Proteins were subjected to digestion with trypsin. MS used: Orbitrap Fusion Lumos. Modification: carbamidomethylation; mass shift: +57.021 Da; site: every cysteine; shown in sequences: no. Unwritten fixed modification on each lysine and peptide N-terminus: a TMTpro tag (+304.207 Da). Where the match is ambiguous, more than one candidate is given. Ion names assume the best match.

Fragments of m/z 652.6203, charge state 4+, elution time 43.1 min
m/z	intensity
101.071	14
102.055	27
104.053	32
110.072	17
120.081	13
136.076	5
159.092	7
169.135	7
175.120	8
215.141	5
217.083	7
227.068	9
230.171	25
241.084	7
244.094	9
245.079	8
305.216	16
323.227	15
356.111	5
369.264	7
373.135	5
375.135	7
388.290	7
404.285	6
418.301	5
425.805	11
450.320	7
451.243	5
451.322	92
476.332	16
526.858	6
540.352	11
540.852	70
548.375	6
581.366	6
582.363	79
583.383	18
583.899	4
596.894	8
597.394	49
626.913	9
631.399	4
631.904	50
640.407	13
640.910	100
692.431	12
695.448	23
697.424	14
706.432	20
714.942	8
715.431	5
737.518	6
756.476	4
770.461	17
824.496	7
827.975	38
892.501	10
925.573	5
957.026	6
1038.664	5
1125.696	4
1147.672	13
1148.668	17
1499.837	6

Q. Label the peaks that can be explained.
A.
y1+ 451.322
y2+ 582.363
y3+ 695.448
y4+ 824.496
b1+ 737.518
b1++ 369.264
b2++ 425.805
b3++ 476.332
b4++ 540.852
b5++ 597.394
b6++ 640.910
b7++ 706.432
b8++ 770.461
b9++ 827.975
b10++ 892.501
b11++ 957.026
b6-H2O++ 631.904
b7-H2O++ 697.424
internal LT 215.141
internal DE-CO 217.083
internal DE-H2O 227.068
internal QD 244.094
internal DE 245.079
internal QDE 373.135
internal MQD 375.135
immonium Q 101.071
immonium E 102.055
immonium M 104.053
whole tag 305.216

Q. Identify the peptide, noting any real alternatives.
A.
* KLTELSMQDEELMK	99%

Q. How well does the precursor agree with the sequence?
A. The calculated m/z equals 652.6193; accordingly, the error equals +1.5 ppm.

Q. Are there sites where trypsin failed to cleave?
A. Uncut after K1; total 1.

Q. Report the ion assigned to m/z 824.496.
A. Ion: y4+. m/z: 824.496. Corresponds to the last 4 residues (ELMK), charge 1+.